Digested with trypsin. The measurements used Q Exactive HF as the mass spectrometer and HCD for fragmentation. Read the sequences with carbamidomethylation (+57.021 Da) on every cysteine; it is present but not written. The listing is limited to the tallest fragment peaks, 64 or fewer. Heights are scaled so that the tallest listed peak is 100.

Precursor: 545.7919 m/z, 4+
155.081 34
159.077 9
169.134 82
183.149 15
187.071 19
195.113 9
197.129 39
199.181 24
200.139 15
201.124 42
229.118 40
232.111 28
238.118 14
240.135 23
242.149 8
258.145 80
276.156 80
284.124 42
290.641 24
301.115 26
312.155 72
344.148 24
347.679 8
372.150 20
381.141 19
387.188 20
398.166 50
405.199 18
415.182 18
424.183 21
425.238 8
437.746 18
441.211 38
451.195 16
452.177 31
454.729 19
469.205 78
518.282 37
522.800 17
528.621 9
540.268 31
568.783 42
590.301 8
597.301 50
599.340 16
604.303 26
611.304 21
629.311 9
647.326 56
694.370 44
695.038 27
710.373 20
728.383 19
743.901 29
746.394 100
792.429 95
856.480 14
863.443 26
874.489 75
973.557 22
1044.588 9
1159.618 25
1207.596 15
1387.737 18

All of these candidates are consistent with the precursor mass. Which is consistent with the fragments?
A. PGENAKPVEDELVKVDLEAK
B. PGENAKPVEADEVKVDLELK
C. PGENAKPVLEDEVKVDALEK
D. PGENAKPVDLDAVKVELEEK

D fits best. Matched b and y ions: 13 for A, 13 for B, 15 for C and 28 for D.

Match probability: 99%
Assignments:
155.081,b2
159.077,internal-GE-CO
169.134,internal-PV-CO
187.071,internal-GE
197.129,internal-PV
200.139,internal-AK
201.124,internal-DL-CO
229.118,internal-DL
258.145,y2-H2O
276.156,y2
284.124,b3
290.641,b6-NH3(2+)
301.115,internal-GEN
312.155,internal-PVD
344.148,internal-DLD
347.679,b7(2+)
372.150,internal-GENA
381.141,b4-NH3
387.188,y3-H2O
398.166,b4
405.199,y3
415.182,internal-DLDA
425.238,internal-PVDL
437.746,y7(2+)
441.211,a5
451.195,b5-H2O
452.177,b5-NH3
454.729,b9(2+)
469.205,b5
518.282,y4
522.800,y9(2+)
528.621,y14(3+)
540.268,internal-PVDLD
568.783,b11(2+)
597.301,b6
604.303,b12(2+)
611.304,internal-PVDLDA
629.311,y5-H2O
647.326,y5
694.370,y12(2+)
695.038,y19(3+)
728.383,y6-H2O
743.901,y13(2+)
746.394,y6
792.429,y14(2+)
856.480,y15(2+)
874.489,y7
973.557,y8
1044.588,y9
1159.618,y10
1207.596,b12
1387.737,y12